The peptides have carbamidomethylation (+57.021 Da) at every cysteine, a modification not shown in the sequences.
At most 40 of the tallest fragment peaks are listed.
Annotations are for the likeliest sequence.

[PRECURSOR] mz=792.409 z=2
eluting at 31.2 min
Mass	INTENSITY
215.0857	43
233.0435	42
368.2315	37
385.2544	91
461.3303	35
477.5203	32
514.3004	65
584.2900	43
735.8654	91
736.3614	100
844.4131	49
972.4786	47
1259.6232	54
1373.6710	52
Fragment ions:
mz,ion
385.2544,y3
514.3004,y4
844.4131,y7
972.4786,y8
1259.6232,y10
1373.6710,y11
735.8654,y12 2+
368.2315,y3-NH3
736.3614,y12 2+ M+1
Best match: LPNSK[+72.0211]QSQDEPLR (0.90)
PTMs: lactylation on K5
Calculated mass: 1582.7951 Da
Bond coverage: 7 of 12
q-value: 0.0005
From protein: TAR DNA-binding protein 43 (TARDBP, Q13148)
Species: Homo sapiens
Order not fixed by the main ion series: S4-K5, S7-D9, P11-R13

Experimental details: The sample was prepared from Homo sapiens. Sample details: strain: HepG2; material: cells; health: hepatoblastoma; genotype: wild type; extract: lysine lactylation peptide enrichment (pan anti-Kla). Protease for the digest: trypsin. Instrument: Q Exactive HF, HCD.